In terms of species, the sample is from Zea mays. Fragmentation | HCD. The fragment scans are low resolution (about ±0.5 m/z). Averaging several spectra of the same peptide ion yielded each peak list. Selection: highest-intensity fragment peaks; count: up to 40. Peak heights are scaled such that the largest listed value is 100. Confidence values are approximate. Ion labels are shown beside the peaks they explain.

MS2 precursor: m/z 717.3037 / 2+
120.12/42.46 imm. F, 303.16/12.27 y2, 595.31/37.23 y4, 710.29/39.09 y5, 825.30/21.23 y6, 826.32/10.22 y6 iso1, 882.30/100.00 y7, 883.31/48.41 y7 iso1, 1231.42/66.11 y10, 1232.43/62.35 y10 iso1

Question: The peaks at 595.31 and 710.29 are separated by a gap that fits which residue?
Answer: With a residue mass of 115.03, aspartate (D) matches the gap of 114.98.

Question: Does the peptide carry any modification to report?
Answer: Negative.

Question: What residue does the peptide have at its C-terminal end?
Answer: Arginine [R].

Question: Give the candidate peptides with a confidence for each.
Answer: AMSDFGDDEYKR
Assignment confidence: 0.99

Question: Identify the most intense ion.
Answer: What appears at m/z 882.30 is y7, namely the last 7 residues (GDDEYKR), charge 1+.